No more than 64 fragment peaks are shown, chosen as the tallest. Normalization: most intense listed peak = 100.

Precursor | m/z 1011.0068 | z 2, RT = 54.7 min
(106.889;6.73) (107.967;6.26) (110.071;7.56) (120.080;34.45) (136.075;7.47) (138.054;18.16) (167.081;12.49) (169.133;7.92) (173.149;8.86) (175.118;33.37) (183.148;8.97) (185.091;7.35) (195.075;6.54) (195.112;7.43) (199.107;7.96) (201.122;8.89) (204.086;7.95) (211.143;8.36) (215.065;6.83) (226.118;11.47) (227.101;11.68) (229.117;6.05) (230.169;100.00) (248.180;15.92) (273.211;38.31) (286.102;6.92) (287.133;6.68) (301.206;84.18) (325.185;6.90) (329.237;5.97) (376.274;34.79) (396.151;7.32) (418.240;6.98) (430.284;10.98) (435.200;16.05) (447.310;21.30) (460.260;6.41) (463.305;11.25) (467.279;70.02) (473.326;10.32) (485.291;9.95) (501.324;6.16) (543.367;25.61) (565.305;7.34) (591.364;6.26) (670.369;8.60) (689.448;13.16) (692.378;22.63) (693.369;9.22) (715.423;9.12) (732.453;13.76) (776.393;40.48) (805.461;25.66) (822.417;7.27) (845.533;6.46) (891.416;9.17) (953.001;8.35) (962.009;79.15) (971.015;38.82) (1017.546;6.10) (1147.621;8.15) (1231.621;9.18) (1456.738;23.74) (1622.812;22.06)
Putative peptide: (tmt)-APS(ph)PQNLLDLVEMER
Reliability: very high, 99%
Modifications: a TMT 6/10/11-plex tag on the N-terminus and phosphorylation on S3
Calculated monoisotopic mass: 2019.9903 Da
Precursor mass error: +4.3 ppm
Intensity explained: 48%
Source protein: Pleckstrin homology-like domain family B member 3 isoform X1 (phldb3, A0AC58HI98)
Protein's organism: Danio rerio
Order not shown by the fragments: P2-S3, P4-Q5, N6-L8, L10-E12, M13-E14
Annotation:
mz,ion
175.118,y1
435.200,y3
776.393,y6
891.416,y7
1231.621,y10
1456.738,y12
301.206,b1
287.133,y2-NH3
1622.812,y14-H3PO4
467.279,b3-H3PO4
1147.621,b9-H3PO4
273.211,a1
962.009,precursor-H3PO4++
230.169,tag ion

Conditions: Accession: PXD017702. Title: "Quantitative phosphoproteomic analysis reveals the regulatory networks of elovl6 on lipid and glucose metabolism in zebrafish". Species sampled: Danio rerio. Sample conditions: material: liver; extract: IMAC phosphopeptide enrichment; tmt mix: wild type and elovl6 knockout livers. The peptides come from proteins digested with trypsin. Data were collected with HCD fragmentation on Q Exactive Plus.